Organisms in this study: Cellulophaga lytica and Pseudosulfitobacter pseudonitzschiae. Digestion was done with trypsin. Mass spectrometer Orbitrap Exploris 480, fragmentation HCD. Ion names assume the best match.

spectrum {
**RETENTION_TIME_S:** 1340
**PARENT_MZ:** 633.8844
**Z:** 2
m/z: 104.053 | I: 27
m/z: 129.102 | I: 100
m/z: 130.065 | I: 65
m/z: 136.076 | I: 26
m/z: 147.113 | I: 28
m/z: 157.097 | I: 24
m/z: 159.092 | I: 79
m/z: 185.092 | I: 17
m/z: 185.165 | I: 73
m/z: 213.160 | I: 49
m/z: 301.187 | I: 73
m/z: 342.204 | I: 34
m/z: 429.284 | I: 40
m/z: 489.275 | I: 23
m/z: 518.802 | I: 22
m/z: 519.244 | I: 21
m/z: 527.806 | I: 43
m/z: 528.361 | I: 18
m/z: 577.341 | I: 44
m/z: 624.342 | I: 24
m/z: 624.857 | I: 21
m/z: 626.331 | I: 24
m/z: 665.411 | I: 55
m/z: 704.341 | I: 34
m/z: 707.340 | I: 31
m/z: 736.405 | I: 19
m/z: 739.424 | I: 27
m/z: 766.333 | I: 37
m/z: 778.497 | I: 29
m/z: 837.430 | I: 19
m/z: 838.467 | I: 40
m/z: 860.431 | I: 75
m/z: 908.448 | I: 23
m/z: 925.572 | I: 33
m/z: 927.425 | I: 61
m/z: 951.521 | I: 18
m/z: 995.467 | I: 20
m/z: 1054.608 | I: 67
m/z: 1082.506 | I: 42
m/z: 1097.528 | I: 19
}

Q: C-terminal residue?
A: K, lysine.

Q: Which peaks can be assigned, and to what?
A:
* 147.113 = y1
* 301.187 = y3
* 429.284 = y4
* 665.411 = y6
* 778.497 = y7
* 925.572 = y8
* 1054.608 = y9
* 527.806 = y9++
* 577.341 = y10++
* 213.160 = b2
* 342.204 = b3
* 489.275 = b4
* 739.424 = b6
* 129.102 = y1-H2O
* 518.802 = y9-H2O++
* 185.165 = a2

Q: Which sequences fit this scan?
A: IVEFLHVKPGK
Conf.: confident, 99%
Other candidates: none found
Probable second peptide in the scan: MRVDTTVGIGYGEDMKK (3+, m/z 633.98): b6 704.341, y6 707.340, b8 860.431, y8 927.425, y10 1097.528